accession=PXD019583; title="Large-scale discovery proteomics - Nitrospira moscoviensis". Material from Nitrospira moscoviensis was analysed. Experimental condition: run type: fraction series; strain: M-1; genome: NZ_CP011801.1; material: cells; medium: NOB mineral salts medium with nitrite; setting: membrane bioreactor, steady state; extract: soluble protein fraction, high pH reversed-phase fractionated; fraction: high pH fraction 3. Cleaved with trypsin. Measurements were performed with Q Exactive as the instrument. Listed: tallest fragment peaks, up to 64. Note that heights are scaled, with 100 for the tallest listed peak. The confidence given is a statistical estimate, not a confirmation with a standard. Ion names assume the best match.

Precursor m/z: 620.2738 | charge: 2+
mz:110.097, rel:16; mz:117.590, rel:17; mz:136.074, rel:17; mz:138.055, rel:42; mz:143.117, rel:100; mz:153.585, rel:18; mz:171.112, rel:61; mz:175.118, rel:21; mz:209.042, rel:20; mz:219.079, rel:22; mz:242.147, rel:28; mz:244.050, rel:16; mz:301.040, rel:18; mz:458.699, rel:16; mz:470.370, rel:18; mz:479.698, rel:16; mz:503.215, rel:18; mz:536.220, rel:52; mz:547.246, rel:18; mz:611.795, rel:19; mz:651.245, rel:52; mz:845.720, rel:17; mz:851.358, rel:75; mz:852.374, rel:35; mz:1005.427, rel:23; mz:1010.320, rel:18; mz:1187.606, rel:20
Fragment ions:
143.117  a2
851.358  y7
171.112  b2
651.245  y5
536.220  y4
242.147  b3
1005.427  y9-CH4SO
219.079  AM(+15.99) internal
175.118  y1
Likeliest peptide: AVAM(+15.99)TVDC(+57.02)NSR
How sure: 99%
Also possible: none
Mods: oxidation on M4 and carbamidomethylation on C8
Error: -4.3 ppm
Matched intensity: 55%
Bond coverage: 6 of 10
Protein: Phosphoribosylformylglycinamidine synthase subunit PurL (purL, A0A0K2G9U4)
Protein positions: 448-458
Measured neutral mass: 1238.533 Da
Stretches of unproven order: A1-V2, T5-V6, C8-S10